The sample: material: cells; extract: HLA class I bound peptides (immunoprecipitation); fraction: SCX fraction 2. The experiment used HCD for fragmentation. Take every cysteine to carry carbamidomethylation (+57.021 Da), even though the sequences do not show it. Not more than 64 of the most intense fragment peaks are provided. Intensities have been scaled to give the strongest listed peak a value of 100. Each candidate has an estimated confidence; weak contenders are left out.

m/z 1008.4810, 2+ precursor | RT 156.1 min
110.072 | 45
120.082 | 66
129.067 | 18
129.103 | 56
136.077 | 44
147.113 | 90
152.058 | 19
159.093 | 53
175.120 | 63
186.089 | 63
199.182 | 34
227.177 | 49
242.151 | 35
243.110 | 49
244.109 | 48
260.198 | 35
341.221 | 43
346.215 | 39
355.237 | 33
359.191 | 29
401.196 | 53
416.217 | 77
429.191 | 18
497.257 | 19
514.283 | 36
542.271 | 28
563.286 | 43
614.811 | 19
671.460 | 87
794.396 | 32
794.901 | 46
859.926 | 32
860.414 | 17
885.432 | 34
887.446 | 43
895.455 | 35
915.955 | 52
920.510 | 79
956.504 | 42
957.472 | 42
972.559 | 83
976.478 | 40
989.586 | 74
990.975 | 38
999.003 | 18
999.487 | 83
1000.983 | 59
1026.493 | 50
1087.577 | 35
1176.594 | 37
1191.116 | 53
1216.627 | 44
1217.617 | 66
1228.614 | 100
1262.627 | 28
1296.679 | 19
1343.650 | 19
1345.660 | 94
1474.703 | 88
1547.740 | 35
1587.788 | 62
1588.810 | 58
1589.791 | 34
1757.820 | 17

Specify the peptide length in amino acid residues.
18 residues in total.

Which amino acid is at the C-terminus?
It is lysine (K).

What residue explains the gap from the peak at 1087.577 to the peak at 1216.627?
Between the peaks lies a gap of 129.050, matching glutamate (E), for which the residue mass is 129.043.

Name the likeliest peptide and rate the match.
GQGWLEEEDGEDVRGVLK
Estimated confidence: confident, 99%

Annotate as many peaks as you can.
1345.660 [y12] | 147.113 [y1] | 1474.703 [y13] | 671.460 [y6] | 972.559 [y9] | 999.487 [prec-H2O^2+] | 186.089 [b2] | 1587.788 [y14] | 129.103 [y1-H2O] | 401.196 [a4] | 159.093 [imm W] | 915.955 [y16^2+] | 243.110 [b3] | 794.901 [y14^2+ M+1] | 1216.627 [y11] | 887.446 [y15^2+] | 514.283 [a5] | 1087.577 [y10] | 260.198 [y2] | 794.396 [y14^2+] | 542.271 [b5] | 429.191 [b4]
Probable second peptide in the scan: ILAGLGFDPEMQNRPTQK, 2+, precursor 1008.02. Ions: 227.177 [b2] | 355.237 [b4] | 1228.614 [y10] | 1343.650 [y11] | 1547.740 [y13]